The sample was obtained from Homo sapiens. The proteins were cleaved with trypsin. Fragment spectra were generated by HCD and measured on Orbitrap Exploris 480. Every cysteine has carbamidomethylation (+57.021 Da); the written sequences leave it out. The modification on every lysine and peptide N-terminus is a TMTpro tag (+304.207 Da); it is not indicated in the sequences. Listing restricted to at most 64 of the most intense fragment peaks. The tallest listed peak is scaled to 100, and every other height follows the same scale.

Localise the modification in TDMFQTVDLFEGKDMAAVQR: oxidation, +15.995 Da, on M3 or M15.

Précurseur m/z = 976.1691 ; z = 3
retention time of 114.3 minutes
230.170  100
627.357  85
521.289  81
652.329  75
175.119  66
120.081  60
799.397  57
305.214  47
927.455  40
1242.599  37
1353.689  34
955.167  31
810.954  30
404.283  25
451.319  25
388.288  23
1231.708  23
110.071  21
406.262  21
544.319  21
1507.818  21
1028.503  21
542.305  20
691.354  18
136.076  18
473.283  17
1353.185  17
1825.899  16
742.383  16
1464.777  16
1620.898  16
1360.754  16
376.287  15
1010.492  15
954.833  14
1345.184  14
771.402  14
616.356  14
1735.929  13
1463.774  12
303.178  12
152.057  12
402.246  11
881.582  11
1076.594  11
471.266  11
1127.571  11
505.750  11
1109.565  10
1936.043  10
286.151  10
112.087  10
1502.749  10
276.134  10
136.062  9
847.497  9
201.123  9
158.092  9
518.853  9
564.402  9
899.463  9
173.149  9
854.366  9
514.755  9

The peptide is TDMFQTVDLFEGKDM[Oxidation]AAVQR; the site is M15. ion(s): b3 at 652.329, b4 at 799.397 and b5 at 927.455 | fits: M15 | does not fit: M3.

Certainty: 99%
Matched peaks:
imm. R-NH3 112.09
imm. F 120.08
y1-NH3 158.09
y1 175.12
int. TV 201.12
int. FQ 276.13
y2-NH3 286.15
y2 303.18
whole tag 305.21
y3 402.25
b1 406.26
y4 473.28
b2 521.29
y5 544.32
y6-CH4SO 627.36
b3 652.33
y6 691.35
y7-CH4SO 742.38
a4 771.40
b4 799.40
a5 899.46
b5 927.46
p-CH4SO^3 954.83
p-CH4SO^3 isotope 955.17
b6-H2O 1010.49
b6 1028.50
b7-H2O 1109.57
b7 1127.57
y9-CH4SO 1231.71
b8 1242.60
y10-CH4SO 1360.75
b10 1502.75
y11-CH4SO 1507.82
y12-CH4SO 1620.90
y13-CH4SO 1735.93
y15-CH4SO 1936.04